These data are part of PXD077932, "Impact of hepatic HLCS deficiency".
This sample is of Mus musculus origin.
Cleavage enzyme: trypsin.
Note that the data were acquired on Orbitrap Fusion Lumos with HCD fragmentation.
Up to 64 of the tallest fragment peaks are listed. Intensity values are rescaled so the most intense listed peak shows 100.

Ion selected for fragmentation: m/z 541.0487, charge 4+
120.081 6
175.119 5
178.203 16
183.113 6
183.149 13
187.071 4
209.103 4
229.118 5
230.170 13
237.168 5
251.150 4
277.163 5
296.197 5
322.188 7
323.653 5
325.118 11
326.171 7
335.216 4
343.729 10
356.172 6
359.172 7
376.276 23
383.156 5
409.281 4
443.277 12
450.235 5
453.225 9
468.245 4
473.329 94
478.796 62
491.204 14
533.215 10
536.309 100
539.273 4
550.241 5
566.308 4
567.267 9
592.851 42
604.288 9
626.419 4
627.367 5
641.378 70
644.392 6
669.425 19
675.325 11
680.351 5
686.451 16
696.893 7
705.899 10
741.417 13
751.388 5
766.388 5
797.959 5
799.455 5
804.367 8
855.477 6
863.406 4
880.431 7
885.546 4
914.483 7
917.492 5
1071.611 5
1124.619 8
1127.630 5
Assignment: NPFAHLAEPLDAAQPGK(tmt)R
Est. probability: 0.99
Modifications: a TMT 6/10/11-plex tag on K17
Formula: C94[13C]4H154N27[15N]O27
Theoretical neutral mass: 2160.1643 Da
Intensity explained: 62%
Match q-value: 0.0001
Organism: Mus musculus
Peak labels:
y1 175.119
y4 686.451
y4++ 343.729
y6 885.546
y6++ 443.277
y7++ 478.796
y8 1071.611
y8++ 536.309
y9++ 592.851
y10++ 641.378
y11++ 705.899
y12++ 741.417
y13++ 797.959
b3 359.172
b5 567.267
b6 680.351
b7 751.388
b8 880.431
y4-NH3 669.425
y4-NH3++ 335.216
y11-H2O++ 696.893
b5-NH3 550.241
b8-NH3 863.406
a5 539.273
internal DA 187.071
internal AH 209.103
internal LD 229.118
internal HL 251.150
internal AHL 322.188
internal PLD 326.171
internal FAH 356.172
internal PFAH 453.225
internal PLDAA 468.245
internal PFAHL 566.308
Imm-F 120.081
cleaved tag 230.170